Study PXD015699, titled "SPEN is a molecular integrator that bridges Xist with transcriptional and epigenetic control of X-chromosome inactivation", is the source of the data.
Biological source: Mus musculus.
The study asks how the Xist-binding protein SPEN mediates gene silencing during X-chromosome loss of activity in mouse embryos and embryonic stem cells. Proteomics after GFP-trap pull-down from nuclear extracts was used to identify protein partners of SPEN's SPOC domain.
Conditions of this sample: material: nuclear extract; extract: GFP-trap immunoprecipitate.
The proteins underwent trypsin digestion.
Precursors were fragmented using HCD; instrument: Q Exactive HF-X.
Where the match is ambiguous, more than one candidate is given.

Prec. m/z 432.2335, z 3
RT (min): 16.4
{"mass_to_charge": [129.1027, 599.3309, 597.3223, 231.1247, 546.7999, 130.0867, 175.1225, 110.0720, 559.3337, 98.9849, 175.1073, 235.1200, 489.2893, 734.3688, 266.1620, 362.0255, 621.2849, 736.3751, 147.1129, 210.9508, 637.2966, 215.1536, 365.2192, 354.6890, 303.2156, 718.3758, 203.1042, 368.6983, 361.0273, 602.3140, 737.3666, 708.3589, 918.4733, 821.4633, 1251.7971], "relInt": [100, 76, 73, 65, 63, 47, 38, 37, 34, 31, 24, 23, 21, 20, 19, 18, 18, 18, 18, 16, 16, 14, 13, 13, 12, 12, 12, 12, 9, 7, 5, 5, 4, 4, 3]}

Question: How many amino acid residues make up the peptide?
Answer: Peptide length = 10 residues.

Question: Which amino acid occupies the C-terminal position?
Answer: R (arginine).

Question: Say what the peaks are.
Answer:
mz,ion
175.1073,a2+
203.1042,b2+
303.2156,y2+
489.2893,y7++
546.7999,y8++
559.3337,y4+
597.3223,y9++
637.2966,b5+
736.3751,b6+
821.4633,y6+

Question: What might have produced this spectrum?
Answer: TTDRYVQQKR (prob. 99%)

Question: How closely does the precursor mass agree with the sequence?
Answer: By calculation the m/z is 432.2336, which means an error of -0.2 ppm.